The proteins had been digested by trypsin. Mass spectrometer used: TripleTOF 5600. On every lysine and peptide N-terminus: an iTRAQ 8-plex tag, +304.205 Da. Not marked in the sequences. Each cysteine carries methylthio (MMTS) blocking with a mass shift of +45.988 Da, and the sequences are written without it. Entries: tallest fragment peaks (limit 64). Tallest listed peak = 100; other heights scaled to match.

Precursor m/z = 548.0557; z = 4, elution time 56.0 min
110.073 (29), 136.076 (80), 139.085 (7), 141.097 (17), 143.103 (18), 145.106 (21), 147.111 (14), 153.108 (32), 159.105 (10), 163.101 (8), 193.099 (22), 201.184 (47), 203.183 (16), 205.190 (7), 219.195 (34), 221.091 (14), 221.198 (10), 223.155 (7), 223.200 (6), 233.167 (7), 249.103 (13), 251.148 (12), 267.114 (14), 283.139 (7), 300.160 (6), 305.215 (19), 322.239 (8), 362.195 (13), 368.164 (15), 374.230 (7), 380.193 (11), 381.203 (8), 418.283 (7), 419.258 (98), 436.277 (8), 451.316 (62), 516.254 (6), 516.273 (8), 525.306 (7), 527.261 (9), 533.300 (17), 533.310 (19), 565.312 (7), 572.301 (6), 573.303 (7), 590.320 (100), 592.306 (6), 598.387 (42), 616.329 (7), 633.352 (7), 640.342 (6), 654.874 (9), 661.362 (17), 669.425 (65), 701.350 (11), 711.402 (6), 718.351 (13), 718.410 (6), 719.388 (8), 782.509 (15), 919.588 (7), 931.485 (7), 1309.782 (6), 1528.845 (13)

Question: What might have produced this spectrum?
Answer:
1) NNGAGYFLEHLAFK (prob. 0.99)

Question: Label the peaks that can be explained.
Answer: 451.316 -> y(1) +K, 598.387 -> y(2) +F, 669.425 -> y(3) +A, 782.509 -> y(4) +L, 1528.845 -> y(10), 419.258 -> b(1) +N, 533.300 -> b(2) +N, 590.320 -> b(3) +G, 661.362 -> b(4) +A, 516.273 -> b(2)-NH3, 701.350 -> b(5)-NH3, 193.099 -> GY-CO internal, 221.091 -> GY internal, 223.155 -> HL-CO internal, 251.148 -> HL internal, 368.164 -> GYF internal, 380.193 -> LEH internal, 527.261 -> FLEH internal, 110.073 -> immonium H, 136.076 -> immonium Y, 305.215 -> tag ion

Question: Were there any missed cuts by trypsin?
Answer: No site was missed.

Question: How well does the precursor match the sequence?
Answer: The mass error is +2.1 ppm, as the calculated m/z is 548.0545.

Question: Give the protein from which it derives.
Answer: Cytochrome b-c1 complex subunit 1, mitochondrial (UQCRC1, P31930), residues 86 to 99.

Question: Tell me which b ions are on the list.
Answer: b1, b2, b3 and b4.